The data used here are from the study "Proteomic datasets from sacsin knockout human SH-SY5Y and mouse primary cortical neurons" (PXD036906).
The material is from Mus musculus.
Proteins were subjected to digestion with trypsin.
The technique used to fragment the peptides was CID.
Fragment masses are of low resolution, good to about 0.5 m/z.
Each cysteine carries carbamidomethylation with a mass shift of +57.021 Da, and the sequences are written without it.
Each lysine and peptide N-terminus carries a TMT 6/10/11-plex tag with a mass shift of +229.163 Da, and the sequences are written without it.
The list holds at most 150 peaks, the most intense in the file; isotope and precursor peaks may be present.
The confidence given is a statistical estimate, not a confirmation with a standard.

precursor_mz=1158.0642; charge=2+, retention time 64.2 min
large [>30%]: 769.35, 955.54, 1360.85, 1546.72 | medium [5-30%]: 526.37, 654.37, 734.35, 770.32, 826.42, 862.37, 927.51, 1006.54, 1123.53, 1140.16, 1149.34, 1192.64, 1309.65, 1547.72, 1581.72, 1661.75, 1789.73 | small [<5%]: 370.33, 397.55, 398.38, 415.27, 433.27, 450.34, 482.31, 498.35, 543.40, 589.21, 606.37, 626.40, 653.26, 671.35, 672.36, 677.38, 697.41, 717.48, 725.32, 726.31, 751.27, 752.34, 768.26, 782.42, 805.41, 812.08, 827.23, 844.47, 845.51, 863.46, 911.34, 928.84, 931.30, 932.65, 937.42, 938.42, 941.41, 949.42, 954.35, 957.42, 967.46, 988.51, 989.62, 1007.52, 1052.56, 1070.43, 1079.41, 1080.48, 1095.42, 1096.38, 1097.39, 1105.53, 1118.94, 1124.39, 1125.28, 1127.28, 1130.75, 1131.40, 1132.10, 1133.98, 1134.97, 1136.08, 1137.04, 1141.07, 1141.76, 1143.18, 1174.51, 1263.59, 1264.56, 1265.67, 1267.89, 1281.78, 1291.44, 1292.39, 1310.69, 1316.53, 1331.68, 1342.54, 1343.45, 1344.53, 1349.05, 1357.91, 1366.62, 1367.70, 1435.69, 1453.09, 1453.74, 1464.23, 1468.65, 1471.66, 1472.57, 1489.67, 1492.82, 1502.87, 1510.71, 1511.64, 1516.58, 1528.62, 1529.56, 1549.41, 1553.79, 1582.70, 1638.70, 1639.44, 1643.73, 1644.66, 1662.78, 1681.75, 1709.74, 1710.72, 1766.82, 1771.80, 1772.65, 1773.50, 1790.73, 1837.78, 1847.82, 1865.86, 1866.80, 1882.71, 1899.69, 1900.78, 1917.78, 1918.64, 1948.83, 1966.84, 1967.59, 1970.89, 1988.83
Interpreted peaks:
b2 398.38
b3 526.37
y6 606.37
a4 626.40
b4 654.37
y8 734.35
b5-NH3 752.34
b5 769.35
b5 iso1 770.32
y9 805.41
b6 826.42
b6 iso1 827.23
y10 862.37
y10 iso1 863.46
a7 927.51
y11 949.42
b7 955.54
y12 1006.54
y12 iso1 1007.52
b9 1123.53
b9 iso1 1124.39
precursor-H2O²⁺ 1149.34
y13 1192.64
a10 1281.78
b10 1309.65
b10 iso1 1310.69
y15 1360.85
b11 1366.62
b11 iso1 1367.70
b12 1453.74
y16 1489.67
b13 1510.71
b13 iso1 1511.64
y17-H2O 1528.62
y17-H2O iso1 1529.56
y17 1546.72
y17 iso1 1547.72
b14 1581.72
b14 iso1 1582.70
b15 1638.70
y18 1661.75
y18 iso1 1662.78
b16 1709.74
b16 iso1 1710.72
y19 1789.73
y19 iso1 1790.73
b18 1865.86
b18 iso1 1866.80
y20-NH3 1900.78
y20 1917.78
y20 iso1 1918.64
y21 1988.83
Proposed peptide: PAQQDGEPAWGSGAGAGVTSSR
Probability correct: 99%
Competing matches: none
Modifications: only the fixed ones | Chemical formula: C94[13C]4H152N29[15N]O35 | Calculated mass: 2314.1141 Da | Mass error: -0.1 ppm | Bonds covered: 16 of 21 | Organism: Mus musculus | Neutral mass: 2314.114 Da | Stretches of unproven order: P8-A9, G17-V18, T19-R22